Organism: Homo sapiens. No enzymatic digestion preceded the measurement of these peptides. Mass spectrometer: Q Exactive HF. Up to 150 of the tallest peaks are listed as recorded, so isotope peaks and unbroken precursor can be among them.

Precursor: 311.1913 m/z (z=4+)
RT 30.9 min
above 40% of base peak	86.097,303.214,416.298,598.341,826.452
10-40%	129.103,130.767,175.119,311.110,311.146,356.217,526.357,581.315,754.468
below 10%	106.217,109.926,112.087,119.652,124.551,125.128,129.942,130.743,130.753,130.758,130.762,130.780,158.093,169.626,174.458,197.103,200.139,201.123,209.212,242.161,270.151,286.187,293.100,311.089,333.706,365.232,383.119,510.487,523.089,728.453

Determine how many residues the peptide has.
The peptide has 10 residues.

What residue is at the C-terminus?
Arginine, R.

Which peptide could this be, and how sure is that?
#1 GRIRDIDLKR	near certain, 99%

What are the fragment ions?
imm L/I 86.097
imm R-NH3 112.087
y1-NH3 158.093
y1 175.119
b2-NH3 197.103
y3-NH3++ 200.139
b4++ 242.161
y2-NH3 286.187
y2 303.214
b6++ 356.217
y3 416.298
b5-NH3 581.315
b5 598.341
b7 826.452

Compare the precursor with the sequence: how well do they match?
Using the theoretical m/z of 311.1914, one obtains an error of -0.2 ppm.

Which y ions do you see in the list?
y1, y2 and y3.